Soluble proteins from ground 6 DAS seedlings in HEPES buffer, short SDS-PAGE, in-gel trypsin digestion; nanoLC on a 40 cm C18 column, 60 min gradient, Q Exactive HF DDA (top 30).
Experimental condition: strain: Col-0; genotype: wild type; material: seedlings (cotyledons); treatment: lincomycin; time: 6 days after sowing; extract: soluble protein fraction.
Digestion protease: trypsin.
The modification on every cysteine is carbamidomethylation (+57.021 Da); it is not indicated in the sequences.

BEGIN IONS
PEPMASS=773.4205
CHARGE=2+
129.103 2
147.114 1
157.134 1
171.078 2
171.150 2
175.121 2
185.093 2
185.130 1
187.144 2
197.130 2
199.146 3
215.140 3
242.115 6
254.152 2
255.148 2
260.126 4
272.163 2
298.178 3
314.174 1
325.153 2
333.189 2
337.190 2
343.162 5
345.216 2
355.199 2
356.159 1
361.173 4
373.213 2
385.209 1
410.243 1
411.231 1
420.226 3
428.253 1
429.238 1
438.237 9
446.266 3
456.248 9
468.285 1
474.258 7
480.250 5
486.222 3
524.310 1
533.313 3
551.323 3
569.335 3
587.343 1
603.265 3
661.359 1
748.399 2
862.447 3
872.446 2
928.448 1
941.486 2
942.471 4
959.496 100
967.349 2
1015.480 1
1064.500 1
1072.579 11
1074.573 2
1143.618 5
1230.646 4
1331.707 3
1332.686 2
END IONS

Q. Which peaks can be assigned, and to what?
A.
y(1)+ +R: 175.121
y(3)+ +AS: 333.189
y(5)+ +SL: 533.313
y(6)+ +Q: 661.359
y(7)+ +S: 748.399
y(8)+ +N: 862.447
y(9)+ +P: 959.496
y(9)++: 480.250
y(10)+ +I: 1072.579
y(11)+ +A: 1143.618
y(12)+ +S: 1230.646
y(13)+ +T: 1331.707
b(2)+ +LT: 215.140
b(5)+ +TSA: 474.258
b(6)+ +I: 587.343
y(9)-H2O+: 941.486
y(9)-NH3+: 942.471
b(2)-H2O+: 197.130
b(3)-H2O+: 298.178
b(4)-H2O+: 385.209
b(5)-H2O+: 456.248
b(6)-H2O+: 569.335
a(2)+: 187.144
a(5)+: 446.266
AI-CO internal: 157.134
AI internal: 185.130
TSA-H2O internal: 242.115
SAI-H2O internal: 254.152
TSA internal: 260.126
SAI internal: 272.163
TTSA internal: 361.173
TSAI internal: 373.213

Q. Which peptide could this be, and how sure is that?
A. LTTSAIPNSQSLASR
Probability correct: 0.99
Alternatives: nothing close

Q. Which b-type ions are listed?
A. b2, b5 and b6.

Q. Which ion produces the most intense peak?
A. You are looking at y(9)+ at m/z 959.496, which corresponds to the last 9 residues (PNSQSLASR), charge 1+.

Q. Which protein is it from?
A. Protein transport protein SEC24 A (SEC24A, Q9SFU0), residues 323 to 337 (not unique: other genes encoding it, 1).

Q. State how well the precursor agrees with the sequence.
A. The error is +6.9 ppm relative to the theoretical m/z of 773.4152.